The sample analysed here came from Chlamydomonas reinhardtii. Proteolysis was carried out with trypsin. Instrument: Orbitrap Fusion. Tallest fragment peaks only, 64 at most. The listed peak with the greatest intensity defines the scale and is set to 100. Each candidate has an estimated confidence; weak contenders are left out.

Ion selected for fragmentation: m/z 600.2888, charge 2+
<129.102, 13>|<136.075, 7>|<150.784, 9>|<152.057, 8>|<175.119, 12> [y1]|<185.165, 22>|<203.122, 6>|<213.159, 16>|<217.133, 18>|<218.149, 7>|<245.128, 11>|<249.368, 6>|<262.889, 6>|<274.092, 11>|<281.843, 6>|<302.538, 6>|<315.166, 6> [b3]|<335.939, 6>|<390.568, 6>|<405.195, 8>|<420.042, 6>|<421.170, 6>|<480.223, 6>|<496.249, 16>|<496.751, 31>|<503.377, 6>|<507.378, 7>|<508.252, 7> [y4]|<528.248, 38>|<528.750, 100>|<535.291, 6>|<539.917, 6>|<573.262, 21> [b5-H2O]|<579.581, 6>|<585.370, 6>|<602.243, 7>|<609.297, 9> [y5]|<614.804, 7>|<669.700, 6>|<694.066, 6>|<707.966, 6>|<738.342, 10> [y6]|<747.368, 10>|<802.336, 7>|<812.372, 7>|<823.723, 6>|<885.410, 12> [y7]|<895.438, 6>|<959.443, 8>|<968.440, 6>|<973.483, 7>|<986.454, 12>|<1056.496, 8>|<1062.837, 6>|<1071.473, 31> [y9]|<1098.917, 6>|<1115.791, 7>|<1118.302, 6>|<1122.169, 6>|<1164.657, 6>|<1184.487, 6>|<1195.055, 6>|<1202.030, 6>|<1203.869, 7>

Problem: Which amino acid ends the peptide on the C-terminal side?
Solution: R, that is, arginine.

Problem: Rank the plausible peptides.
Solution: KGEFETGFER
Certainty: very high

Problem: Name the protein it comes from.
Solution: Tr-type G domain-containing protein (CHLRE_06g284750v5, A0A2K3DPW5), residues 256 to 265.

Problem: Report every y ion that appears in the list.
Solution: y1, y4, y5, y6, y7 and y9.

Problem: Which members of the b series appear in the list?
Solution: b3.

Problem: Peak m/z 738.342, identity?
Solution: The ion y6 gives the peak at m/z 738.342; it corresponds to the last 6 residues (ETGFER), charge 1+.